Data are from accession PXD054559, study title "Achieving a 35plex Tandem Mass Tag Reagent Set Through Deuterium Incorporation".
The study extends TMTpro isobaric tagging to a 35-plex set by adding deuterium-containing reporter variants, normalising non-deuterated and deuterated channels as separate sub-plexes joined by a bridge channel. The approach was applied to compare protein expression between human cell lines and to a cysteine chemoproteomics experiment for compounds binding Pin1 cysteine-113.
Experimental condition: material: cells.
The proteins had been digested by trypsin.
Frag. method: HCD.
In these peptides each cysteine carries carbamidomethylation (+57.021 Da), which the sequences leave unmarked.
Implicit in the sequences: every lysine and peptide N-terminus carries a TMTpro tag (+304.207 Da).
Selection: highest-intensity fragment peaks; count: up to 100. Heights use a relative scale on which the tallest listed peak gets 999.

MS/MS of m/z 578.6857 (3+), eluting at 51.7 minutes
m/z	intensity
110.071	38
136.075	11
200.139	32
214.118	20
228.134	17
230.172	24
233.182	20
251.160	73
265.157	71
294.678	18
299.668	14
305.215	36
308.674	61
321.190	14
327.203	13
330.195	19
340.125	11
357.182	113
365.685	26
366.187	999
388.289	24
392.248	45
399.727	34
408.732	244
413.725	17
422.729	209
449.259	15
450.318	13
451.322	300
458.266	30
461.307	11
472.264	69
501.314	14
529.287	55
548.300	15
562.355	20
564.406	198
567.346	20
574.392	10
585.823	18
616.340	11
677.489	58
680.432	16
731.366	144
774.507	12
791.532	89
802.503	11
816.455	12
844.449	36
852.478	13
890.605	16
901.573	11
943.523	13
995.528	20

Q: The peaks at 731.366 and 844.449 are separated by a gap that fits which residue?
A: Delta = 113.083; match: leucine or isoleucine (L/I) (residue mass 113.084).

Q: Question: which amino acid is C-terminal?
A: K, lysine.

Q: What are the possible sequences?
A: {"SHSDIVNLIK": "99%"}

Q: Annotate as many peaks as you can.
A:
  110.071 imm. H
  200.139 internal-NL-CO
  214.118 internal-VN
  228.134 internal-NL
  265.157 b2++
  299.668 b3-H2O++
  305.215 whole tag
  308.674 b3++
  327.203 internal-IVN
  340.125 internal-HSD
  357.182 b4-H2O++
  366.187 b4++
  392.248 b1
  413.725 b5-H2O++
  422.729 b5++
  451.322 y1
  472.264 b6++
  501.314 a2
  529.287 b7++
  564.406 y2
  585.823 b8++
  616.340 b3
  677.489 y3
  731.366 b4
  774.507 y4-NH3
  791.532 y4
  816.455 a5
  844.449 b5
  890.605 y5
  943.523 b6

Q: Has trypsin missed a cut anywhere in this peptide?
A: No missed sites.

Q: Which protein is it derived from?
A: Membrane-associated guanylate kinase, WW and PDZ domain-containing protein 1 (MAGI1, Q96QZ7), residues 1071 to 1080.